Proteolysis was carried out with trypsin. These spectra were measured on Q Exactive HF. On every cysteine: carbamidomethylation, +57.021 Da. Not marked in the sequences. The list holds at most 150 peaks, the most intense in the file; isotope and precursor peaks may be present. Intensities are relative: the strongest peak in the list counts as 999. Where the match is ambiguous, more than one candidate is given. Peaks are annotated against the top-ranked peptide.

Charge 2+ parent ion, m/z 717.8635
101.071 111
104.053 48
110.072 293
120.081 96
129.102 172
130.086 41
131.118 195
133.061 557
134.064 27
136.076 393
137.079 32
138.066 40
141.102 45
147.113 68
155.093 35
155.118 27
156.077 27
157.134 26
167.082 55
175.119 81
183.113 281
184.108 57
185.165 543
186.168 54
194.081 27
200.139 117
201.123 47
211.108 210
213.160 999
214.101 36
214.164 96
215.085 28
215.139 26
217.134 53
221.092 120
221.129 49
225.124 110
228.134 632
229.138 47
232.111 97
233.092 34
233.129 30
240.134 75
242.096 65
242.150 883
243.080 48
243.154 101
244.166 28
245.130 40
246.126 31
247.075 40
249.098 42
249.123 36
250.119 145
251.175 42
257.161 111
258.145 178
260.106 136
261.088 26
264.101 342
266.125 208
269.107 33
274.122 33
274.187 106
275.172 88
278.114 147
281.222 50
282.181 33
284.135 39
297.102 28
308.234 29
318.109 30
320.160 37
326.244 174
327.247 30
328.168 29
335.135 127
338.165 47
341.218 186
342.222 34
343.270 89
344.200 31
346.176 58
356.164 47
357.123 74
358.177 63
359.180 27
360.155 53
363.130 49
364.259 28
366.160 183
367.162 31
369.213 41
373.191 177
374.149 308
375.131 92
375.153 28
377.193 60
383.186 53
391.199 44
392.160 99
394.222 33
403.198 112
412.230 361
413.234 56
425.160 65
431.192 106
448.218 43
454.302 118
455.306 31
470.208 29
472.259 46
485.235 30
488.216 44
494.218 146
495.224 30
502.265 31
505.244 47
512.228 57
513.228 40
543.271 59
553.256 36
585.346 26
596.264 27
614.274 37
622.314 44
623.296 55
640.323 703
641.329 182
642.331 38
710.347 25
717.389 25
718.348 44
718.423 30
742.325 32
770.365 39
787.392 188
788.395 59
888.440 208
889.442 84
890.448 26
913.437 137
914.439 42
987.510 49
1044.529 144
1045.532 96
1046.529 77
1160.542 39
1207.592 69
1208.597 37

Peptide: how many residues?
12 residues in total.

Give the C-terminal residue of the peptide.
K, that is, lysine.

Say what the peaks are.
y5 at 640.323 | b2 at 228.134 | Imm-Y at 136.076 | y3 at 412.230 | Imm-H at 110.072 | b2-17 at 211.108 | y7 at 888.440 | y6 at 787.392 | int. PMH at 366.160 | y5 isotope at 641.329 | y2-17 at 258.145 | b3-18 at 373.191 | y1-18 at 129.102 | int. PMHQ at 494.218 | y9 at 1044.529 | int. NYG at 335.135 | a2 at 200.139 | Imm-Q at 101.071 | y2-18 at 257.161 | b4-17 at 431.192 | Imm-F at 120.081 | y9 isotope at 1045.532 | y2 at 275.172 | y7 isotope at 889.442 | y9 2nd isotope at 1046.529 | y10 at 1207.592 | y1 at 147.113 | y4 at 543.271 | y6 isotope at 788.395 | int. TFP at 346.176 | y3 isotope at 413.234 | y5-17 at 623.296 | y8 at 987.510 | Imm-M at 104.053 | b2 isotope at 229.138 | b3 at 391.199 | b4 at 448.218 | y1-17 at 130.086 | int. FPMH at 513.228 | y6-17 at 770.365 | y5 2nd isotope at 642.331 | int. YGV at 320.160 | y10 isotope at 1208.597 | y3-18 at 394.222 | Imm-Y isotope at 137.079 | int. PMH isotope at 367.162 | int. PMHQ isotope at 495.224 | int. TFP-18 at 328.168 | y7 2nd isotope at 890.448

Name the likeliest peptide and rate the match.
LNYGVTFPMHQK
Estimated confidence: very high